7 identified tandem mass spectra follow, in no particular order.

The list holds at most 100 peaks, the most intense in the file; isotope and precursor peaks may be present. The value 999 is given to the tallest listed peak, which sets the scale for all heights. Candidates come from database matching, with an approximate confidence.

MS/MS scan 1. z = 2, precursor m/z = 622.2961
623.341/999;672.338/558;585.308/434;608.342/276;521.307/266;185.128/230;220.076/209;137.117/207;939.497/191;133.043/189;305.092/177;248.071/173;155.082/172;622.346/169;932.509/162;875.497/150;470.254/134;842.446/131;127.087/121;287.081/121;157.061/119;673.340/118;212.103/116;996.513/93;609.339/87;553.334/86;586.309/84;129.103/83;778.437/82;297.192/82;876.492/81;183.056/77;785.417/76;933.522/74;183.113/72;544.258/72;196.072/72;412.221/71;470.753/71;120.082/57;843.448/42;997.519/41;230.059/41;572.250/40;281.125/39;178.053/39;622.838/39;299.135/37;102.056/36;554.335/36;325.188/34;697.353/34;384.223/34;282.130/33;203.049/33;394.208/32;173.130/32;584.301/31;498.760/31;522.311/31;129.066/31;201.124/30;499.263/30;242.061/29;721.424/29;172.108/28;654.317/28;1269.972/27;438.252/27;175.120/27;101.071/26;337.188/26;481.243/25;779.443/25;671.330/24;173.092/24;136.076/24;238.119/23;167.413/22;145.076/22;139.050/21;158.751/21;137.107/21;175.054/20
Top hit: C[Carbamidomethyl]SGPGLSPGM[Oxidation]VR[Label:13C(6)15N(4)] (confidence 0.95) / C[Carbamidomethyl]SGPGLSP[Oxidation]GMVR[Label:13C(6)15N(4)] (confidence 0.05)
Same sequence; the site is what is uncertain.
Formula: C43[13C]6H84N12[15N]4O17S2 | Calculated monoisotopic mass: 1242.5724 Da | Bond coverage: 7 of 11 | Source protein: Filamin-A (FLNA, P21333) | Location: 1453-1464
Peak annotations for the first candidate: y1+ at 185.128, y5+ at 585.308, y6+ at 672.338, y7+ at 785.417, y8+ at 842.446, y9+ at 939.497, y9++ at 470.254, y10+ at 996.513, y10++ at 498.760, b2+ at 248.071, b3+ at 305.092, b6+ at 572.250, y5-CH4SO+ at 521.307, y6-CH4SO+ at 608.342, y6-H2O+ at 654.317, y7-CH4SO+ at 721.424, y9-CH4SO+ at 875.497, y9-CH4SO++ at 438.252, b2-H2O+ at 230.059, b3-H2O+ at 287.081, a1+ at 133.043, a2+ at 220.076, a6+ at 544.258, internal-GP-CO at 127.087, internal-GP at 155.082, internal-LS-CO at 173.130, internal-LS-H2O at 183.113, internal-LS at 201.124, internal-GPG at 212.103, internal-SGPG at 299.135, internal-GPGL at 325.188, y9++ 13C at 470.753, y10++ 13C at 499.263, y5-CH4SO+ 13C at 522.311, y5+ 13C at 586.309, y6+ 13C at 673.340, y8+ 13C at 843.448, y10+ 13C at 997.519

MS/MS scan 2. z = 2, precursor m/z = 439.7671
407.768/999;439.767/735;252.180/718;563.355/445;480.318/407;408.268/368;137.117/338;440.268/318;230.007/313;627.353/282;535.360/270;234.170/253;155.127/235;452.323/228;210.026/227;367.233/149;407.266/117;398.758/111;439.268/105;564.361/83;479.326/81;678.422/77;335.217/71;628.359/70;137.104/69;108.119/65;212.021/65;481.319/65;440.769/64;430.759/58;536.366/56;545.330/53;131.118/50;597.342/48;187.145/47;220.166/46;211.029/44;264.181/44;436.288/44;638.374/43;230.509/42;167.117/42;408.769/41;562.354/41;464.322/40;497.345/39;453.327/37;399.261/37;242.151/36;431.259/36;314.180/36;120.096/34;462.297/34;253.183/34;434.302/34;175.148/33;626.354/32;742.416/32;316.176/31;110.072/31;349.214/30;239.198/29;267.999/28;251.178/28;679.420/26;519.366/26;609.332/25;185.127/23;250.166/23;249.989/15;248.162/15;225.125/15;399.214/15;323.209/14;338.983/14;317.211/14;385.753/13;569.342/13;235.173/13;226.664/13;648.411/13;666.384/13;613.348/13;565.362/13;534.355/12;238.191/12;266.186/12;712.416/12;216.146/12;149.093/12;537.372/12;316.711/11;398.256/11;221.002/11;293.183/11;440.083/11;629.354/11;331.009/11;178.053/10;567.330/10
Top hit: R[Label:13C(6)15N(4)]VTIM[Oxidation]PK[Label:13C(6)15N(2)] (confidence 0.99)
Formula: C25[13C]12H69N5[15N]6O10S | Calculated monoisotopic mass: 877.5174 Da | Bond coverage: 6 of 6
Peak annotations: y1+ at 155.127, y2+ at 252.180, y3+ at 399.214, y5+ at 613.348, y6+ at 712.416, b2+ at 266.186, b3+ at 367.233, b4+ at 480.318, b5+ at 627.353, b5++ at 314.180, y1-H2O+ at 137.117, y2-H2O+ at 234.170, y3-CH4SO+ at 335.217, b5-CH4SO+ at 563.355, a2+ at 238.191, a4+ at 452.323, precursor-CH4SO++ at 407.768, precursor-H2O++ at 430.759, precursor++ at 439.767, y2-H2O+ 13C at 235.173, y2+ 13C at 253.183, precursor-CH4SO++ 13C at 408.268, precursor-CH4SO++ 13C2 at 408.769, precursor-H2O++ 13C at 431.259, precursor++ 13C at 440.268, precursor++ 13C2 at 440.769, a4+ 13C at 453.327, b4+ 13C at 481.319, b5-CH4SO+ 13C at 564.361, b5-CH4SO+ 13C2 at 565.362, b5+ 13C at 628.359

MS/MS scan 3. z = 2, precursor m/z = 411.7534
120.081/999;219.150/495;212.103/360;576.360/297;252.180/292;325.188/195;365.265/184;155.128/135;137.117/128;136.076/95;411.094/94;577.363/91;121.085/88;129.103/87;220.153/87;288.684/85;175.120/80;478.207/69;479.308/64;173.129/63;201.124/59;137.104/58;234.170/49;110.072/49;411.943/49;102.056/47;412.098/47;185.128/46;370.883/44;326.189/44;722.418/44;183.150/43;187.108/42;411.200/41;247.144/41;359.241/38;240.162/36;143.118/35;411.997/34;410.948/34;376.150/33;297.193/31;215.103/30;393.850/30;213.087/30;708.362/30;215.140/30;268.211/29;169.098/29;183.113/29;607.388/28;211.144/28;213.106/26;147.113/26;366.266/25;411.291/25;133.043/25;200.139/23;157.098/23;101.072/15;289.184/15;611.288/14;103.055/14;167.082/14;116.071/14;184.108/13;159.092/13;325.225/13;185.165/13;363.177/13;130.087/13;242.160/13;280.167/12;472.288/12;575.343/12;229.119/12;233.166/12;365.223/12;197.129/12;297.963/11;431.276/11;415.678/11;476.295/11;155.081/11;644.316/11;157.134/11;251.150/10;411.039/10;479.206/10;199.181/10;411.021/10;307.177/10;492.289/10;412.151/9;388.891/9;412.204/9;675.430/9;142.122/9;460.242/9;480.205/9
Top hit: FVPNLPK[Label:13C(6)15N(2)] (confidence 0.99)
Formula: C34[13C]6H63N7[15N]2O9 | Calculated monoisotopic mass: 821.4891 Da | Bond coverage: 6 of 6 | Source protein: Dipeptidyl peptidase 3 (DPP3, Q9NY33) | Location: 114-120
Peak annotations: y1+ at 155.128, y2+ at 252.180, y3+ at 365.265, y4+ at 479.308, y5+ at 576.360, y5++ at 288.684, y6+ at 675.430, b2+ at 247.144, y1-H2O+ at 137.117, y2-H2O+ at 234.170, y5-NH3++ at 280.167, a2+ at 219.150, internal-LP-CO at 183.150, internal-PN-CO at 184.108, internal-VP at 197.129, internal-LP at 211.144, internal-PN at 212.103, internal-PNL at 325.188, immonium F at 120.081, immonium F 13C at 121.085, internal-PN 13C at 213.106, a2+ 13C at 220.153, y5++ 13C at 289.184, internal-PNL 13C at 326.189, y3+ 13C at 366.266, y5+ 13C at 577.363

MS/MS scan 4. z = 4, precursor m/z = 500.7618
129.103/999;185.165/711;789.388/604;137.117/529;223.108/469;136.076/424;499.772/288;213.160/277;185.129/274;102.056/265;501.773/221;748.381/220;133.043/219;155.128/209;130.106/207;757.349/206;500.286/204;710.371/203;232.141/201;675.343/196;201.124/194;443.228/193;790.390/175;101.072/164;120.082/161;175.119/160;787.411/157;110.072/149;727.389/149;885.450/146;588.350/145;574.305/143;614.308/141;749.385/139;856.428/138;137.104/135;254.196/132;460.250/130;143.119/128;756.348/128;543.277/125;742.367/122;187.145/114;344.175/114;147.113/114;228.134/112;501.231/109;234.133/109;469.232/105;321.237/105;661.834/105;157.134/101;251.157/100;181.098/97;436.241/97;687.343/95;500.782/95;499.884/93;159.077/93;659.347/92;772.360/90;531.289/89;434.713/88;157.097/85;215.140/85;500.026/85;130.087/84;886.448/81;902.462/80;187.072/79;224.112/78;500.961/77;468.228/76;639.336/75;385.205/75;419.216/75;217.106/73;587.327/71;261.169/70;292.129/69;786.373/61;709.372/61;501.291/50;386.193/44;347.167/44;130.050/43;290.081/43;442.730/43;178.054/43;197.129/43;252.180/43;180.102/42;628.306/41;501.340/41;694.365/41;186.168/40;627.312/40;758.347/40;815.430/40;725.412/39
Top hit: NK[Label:13C(6)15N(2)]QGLETDNK[Label:13C(6)15N(2)]ELAC[Carbamidomethyl]EVK[Label:13C(6)15N(2)] (confidence 0.90)
Formula: C63[13C]18H138N18[15N]6O31S | Calculated monoisotopic mass: 1999.0107 Da | Bond coverage: 9 of 16 | Source protein: Myosin-10 (MYH10, P35580) | Location: 1225-1241
Peak annotations: y1+ at 155.128, y2+ at 254.196, y4+ at 543.277, y5+ at 614.308, y6+ at 727.389, y7+ at 856.428, y11++ at 661.834, b2+ at 251.157, b4+ at 436.241, y1-H2O+ at 137.117, y6-H2O+ at 709.372, y6-NH3+ at 710.371, b2-NH3+ at 234.133, b4-NH3+ at 419.216, immonium Q at 101.072, immonium E at 102.056, immonium C(cam) at 133.043

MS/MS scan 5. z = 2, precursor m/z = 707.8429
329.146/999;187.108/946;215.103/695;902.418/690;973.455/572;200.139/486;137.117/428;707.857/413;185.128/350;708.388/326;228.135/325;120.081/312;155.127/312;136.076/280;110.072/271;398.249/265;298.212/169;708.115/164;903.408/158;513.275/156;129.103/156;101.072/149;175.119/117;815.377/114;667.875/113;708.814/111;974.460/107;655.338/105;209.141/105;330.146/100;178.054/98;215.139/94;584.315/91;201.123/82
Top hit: DVNLASC[Carbamidomethyl]AADGSVK[Label:13C(6)15N(2)] (confidence 0.99)
Formula: C50[13C]6H95N15[15N]2O23S | Calculated monoisotopic mass: 1413.6649 Da | Bond coverage: 9 of 13 | Source protein: U4/U6 small nuclear ribonucleoprotein Prp4 (PRPF4, O43172) | Location: 293-306
Peak annotations: y1+ at 155.127, y4+ at 398.249, y6+ at 584.315, y8+ at 815.377, y10+ at 973.455, b2+ at 215.103, b3+ at 329.146, b5+ at 513.275, b9+ at 902.418, y1-H2O+ at 137.117, a2+ at 187.108, internal-LA at 185.128, internal-NL-CO at 200.139, internal-NL at 228.135, y10+ 13C at 974.460

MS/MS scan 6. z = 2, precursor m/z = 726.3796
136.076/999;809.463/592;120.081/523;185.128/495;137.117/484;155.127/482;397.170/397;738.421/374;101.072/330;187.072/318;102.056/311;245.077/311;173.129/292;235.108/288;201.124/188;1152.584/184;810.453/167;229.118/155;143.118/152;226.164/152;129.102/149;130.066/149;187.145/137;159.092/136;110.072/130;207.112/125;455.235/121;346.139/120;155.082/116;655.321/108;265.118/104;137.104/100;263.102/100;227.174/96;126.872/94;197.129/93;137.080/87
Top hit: EGLDEVAGIINDAK[Label:13C(6)15N(2)] (confidence 0.99)
Formula: C55[13C]6H102N14[15N]2O24 | Calculated monoisotopic mass: 1450.7395 Da | Bond coverage: 6 of 13 | Source protein: Cytoskeleton-associated protein 5 (CKAP5, Q14008) | Location: 879-892
Peak annotations: y1+ at 155.127, y2+ at 226.164, y4+ at 455.235, y7+ at 738.421, y8+ at 809.463, b2+ at 187.072, y1-H2O+ at 137.117, b4-H2O+ at 397.170, a1+ at 102.056

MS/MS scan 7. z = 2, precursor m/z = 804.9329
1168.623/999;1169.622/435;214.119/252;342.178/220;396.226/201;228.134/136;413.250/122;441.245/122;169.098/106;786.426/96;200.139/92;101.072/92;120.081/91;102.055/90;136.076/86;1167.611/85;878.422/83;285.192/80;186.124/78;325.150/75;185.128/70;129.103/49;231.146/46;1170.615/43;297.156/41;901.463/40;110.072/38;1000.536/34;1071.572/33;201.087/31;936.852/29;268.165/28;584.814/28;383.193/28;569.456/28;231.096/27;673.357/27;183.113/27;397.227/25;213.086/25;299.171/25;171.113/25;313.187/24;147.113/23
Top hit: GGVQVPAVDISSSLGGR[Label:13C(6)15N(4)] (confidence 0.99)
Formula: C61[13C]6H115N17[15N]4O24 | Calculated monoisotopic mass: 1607.8507 Da | Bond coverage: 9 of 16 | Source protein: Neuroblast differentiation-associated protein AHNAK (AHNAK, Q09666) | Location: 271-287
Peak annotations: y1+ at 185.128, y3+ at 299.171, y7+ at 673.357, y9+ at 901.463, y10+ at 1000.536, y11+ at 1071.572, y12+ at 1168.623, y12++ at 584.814, b3+ at 214.119, b4+ at 342.178, b5+ at 441.245, b4-NH3+ at 325.150, a3+ at 186.124, a5+ at 413.250, internal-PA at 169.098, internal-AV at 171.113, internal-VQ-CO at 200.139, internal-VQ at 228.134, internal-VPA at 268.165, internal-PAVD at 383.193, internal-QVPA at 396.226, immonium Q at 101.072, internal-QVPA 13C at 397.227, y12+ 13C at 1169.622

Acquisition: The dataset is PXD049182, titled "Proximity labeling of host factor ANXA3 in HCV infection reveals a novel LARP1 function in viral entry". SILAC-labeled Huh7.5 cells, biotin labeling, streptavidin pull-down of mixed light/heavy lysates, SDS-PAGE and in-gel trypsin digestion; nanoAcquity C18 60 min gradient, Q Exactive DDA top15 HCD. The proteins had been digested by trypsin. Run on Q Exactive, fragmented with HCD.